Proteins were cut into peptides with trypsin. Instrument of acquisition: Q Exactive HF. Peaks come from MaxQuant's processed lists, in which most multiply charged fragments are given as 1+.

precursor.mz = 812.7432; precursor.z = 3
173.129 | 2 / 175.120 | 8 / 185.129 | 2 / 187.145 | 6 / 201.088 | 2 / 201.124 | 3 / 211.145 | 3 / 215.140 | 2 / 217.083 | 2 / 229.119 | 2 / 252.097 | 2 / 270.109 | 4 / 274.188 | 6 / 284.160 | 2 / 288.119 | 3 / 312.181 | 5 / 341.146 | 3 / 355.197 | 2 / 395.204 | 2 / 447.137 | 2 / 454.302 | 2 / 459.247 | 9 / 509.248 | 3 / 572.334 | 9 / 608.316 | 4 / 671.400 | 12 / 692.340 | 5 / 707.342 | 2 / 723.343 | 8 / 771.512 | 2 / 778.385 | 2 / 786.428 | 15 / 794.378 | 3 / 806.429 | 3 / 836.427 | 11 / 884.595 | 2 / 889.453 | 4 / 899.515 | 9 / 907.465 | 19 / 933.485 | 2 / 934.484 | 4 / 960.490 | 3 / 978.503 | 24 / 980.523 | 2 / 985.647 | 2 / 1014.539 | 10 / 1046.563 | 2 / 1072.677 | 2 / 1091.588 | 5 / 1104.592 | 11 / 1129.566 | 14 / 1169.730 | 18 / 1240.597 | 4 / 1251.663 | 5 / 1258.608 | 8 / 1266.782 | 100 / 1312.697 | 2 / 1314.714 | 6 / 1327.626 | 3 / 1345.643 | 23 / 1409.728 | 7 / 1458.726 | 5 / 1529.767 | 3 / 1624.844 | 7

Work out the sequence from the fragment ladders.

Given a precursor m/z of 812.7432 and a charge of 3+, the neutral mass equals 2435.208 Da.

Starting from water plus a proton (19.018), the y series reads from the C-terminus:
y1 175.120: +156.102 = R
y2 312.181: +137.061 = H
y3 459.247: +147.066 = F
y4 572.334: +113.087 = L/I
y5 671.400: +99.066 = V
y6 786.428: +115.028 = D
y7 899.515: +113.087 = L/I
y8 1014.539: +115.024 = D
y9 1129.566: +115.027 = D
y10 1258.608: +129.042 = E
y11 1345.643: +87.035 = S
y12 1458.726: +113.083 = L/I
y13 1529.767: +71.041 = A
Step from the final y ion to the whole peptide (MH+): 906.45 = a gap, not read here

The b ions, taken from the N-terminus, build up from a proton (1.007):
b2 201.124: +200.117 = possibly L/I + S, or T + V (order not shown)
b4 395.204: +194.080 = possibly G + H (order not shown)
b5 509.248: +114.044 = N
b6 608.316: +99.068 = V
b7 723.343: +115.027 = D
b8 836.427: +113.084 = L/I
b9 907.465: +71.038 = A
b10 978.503: +71.038 = A
b11 1091.588: +113.085 = L/I

Together the steps give [gap 200.117][gap 194.080]NVDLAALSEDDLDVLFHR, with each open stretch written as its mass. Any L could be I.

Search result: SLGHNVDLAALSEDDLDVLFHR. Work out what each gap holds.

- SL: calculated 200.116, observed 200.117
- GH: calculated 194.080, observed 194.080
Total: 2435.208 Da calculated, 2435.208 Da from the precursor.

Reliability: 0.99
Assigned peaks:
m/z 175.120: y1 +R
m/z 312.181: y2 +H
m/z 459.247: y3 +F
m/z 572.334: y4 +L
m/z 671.400: y5 +V
m/z 786.428: y6 +D
m/z 899.515: y7 +L
m/z 1014.539: y8 +D
m/z 1129.566: y9 +D
m/z 1258.608: y10 +E
m/z 1345.643: y11 +S
m/z 1458.726: y12 +L
m/z 1529.767: y13 +A
m/z 201.124: b2 +SL
m/z 395.204: b4 +GH
m/z 509.248: b5 +N
m/z 608.316: b6 +V
m/z 723.343: b7 +D
m/z 836.427: b8 +L
m/z 907.465: b9 +A
m/z 978.503: b10 +A
m/z 1091.588: b11 +L
m/z 1240.597: y10-H2O
m/z 1327.626: y11-H2O
m/z 889.453: b9-H2O
m/z 960.490: b10-H2O
m/z 173.129: a2
m/z 185.129: internal LA
m/z 217.083: internal SE
m/z 229.119: internal DL
m/z 447.137: internal SEDD